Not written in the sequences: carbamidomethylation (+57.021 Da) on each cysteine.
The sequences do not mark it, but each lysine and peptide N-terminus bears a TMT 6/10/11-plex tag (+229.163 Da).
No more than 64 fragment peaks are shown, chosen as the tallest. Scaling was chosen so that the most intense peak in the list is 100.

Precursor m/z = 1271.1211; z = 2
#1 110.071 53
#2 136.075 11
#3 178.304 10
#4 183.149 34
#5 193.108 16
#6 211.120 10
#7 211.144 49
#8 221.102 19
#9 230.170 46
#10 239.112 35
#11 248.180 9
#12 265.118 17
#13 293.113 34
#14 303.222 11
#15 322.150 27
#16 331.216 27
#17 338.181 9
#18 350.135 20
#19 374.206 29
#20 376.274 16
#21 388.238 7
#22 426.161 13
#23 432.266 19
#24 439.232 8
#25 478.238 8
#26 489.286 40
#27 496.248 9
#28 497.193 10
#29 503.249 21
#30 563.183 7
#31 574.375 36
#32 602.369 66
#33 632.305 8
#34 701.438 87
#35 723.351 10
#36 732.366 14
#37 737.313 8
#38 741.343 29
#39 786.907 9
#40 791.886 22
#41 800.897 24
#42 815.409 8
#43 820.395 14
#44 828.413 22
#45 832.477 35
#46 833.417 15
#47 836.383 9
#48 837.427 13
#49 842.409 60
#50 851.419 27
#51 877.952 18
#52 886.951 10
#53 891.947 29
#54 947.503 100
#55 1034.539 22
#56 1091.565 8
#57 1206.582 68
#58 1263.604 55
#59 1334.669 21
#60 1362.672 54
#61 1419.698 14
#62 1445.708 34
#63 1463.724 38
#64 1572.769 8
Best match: TTGIVMDSGDGVTHTVPIYEGY
Confidence: secure
Modified residues: only the fixed ones | Calculated mass: 2540.2308 Da | Cleavages seen: 16 of 21 | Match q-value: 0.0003 | Precursor neutral mass: 2540.228 Da | Cleavage: one end was not made by the enzyme | Residues whose order the peaks leave open: P17-Y22
Explained peaks: y6 (741.343), b1 (331.216), b2 (432.266), b3 (489.286), b4 (602.369), b5 (701.438), b6 (832.477), b7 (947.503), b8 (1034.539), b9 (1091.565), b10 (1206.582), b11 (1263.604), b12 (1362.672), b13 (1463.724), b14^2 (800.897), b15^2 (851.419), y3-H2O (350.135), b13-H2O (1445.708), b14-H2O^2 (791.886), b15-H2O^2 (842.409), b16-H2O^2 (891.947), a1 (303.222), a4 (574.375), int PI-CO (183.149), int TH-CO (211.120), int PI (211.144), int TH-H2O (221.102), int TH (239.112), int YE-CO (265.118), int YE (293.113), int VTH (338.181), int PIY (374.206), int VTHT (439.232), int PIYE (503.249), imm H (110.071), imm Y (136.075), tag ion (230.170)

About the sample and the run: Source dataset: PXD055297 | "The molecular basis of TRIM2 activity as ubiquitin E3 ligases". Organisms in this study: Homo sapiens and Mus musculus. Sample details: method: TMT isobaric labelling, high pH reversed-phase fractionation, nanoLC-MS/MS DDA; fraction: fraction 10. The proteins underwent trypsin digestion. Fragmentation mode: HCD.